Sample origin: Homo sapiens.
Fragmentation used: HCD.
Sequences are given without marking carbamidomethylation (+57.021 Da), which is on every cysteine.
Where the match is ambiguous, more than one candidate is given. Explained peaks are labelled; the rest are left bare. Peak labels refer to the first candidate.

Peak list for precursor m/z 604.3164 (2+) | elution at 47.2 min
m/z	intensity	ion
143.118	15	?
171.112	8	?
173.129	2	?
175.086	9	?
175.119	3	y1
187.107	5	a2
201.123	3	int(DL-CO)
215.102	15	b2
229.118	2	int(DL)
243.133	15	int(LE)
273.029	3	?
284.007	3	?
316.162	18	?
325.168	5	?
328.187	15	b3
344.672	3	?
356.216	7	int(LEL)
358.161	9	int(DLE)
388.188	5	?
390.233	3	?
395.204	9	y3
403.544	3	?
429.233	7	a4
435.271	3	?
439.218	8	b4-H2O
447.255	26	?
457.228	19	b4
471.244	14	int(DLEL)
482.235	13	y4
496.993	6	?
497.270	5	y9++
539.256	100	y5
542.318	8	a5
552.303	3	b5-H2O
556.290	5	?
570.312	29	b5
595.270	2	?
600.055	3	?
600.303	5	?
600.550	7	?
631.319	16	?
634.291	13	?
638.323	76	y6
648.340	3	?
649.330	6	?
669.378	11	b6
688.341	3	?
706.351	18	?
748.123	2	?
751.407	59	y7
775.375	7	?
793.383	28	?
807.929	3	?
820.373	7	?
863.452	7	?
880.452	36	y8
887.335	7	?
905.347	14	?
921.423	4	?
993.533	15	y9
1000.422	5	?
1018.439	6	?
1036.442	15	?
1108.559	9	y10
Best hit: VDLELVGSGYR
P(correct): 99%
Close rivals: none
Mods: none
Matched intensity: 63%
Bond coverage: 9 of 10
From protein: F-BAR domain only protein 1 (FCHO1, O14526)
Location: 862-872